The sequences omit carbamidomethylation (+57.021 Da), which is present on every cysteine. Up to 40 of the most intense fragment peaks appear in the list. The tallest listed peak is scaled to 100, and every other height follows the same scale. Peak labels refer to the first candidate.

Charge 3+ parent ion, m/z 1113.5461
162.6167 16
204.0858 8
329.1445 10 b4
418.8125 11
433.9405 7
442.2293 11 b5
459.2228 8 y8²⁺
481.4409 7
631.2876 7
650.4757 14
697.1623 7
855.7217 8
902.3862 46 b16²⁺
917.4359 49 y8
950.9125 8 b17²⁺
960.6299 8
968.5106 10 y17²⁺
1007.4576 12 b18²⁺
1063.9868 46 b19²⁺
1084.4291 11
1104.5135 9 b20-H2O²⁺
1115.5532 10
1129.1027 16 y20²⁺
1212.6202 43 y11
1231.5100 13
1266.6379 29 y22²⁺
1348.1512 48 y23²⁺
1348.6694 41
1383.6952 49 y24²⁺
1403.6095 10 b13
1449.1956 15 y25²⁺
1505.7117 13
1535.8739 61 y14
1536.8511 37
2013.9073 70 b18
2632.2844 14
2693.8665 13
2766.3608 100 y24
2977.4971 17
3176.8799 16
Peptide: AAADLMAYCDAHIREDPLIVPVPASENPFR (prob. 90%)
Calculated monoisotopic mass: 3337.6224 Da | Measured neutral mass: 3337.616 Da

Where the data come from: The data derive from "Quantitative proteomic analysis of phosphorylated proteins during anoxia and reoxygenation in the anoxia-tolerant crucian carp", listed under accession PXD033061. Source species: Carassius carassius. Experimental condition: material: brain; extract: phosphopeptides (TiO2 enrichment). Digestion of the proteins employed trypsin. Instrument: Q Exactive.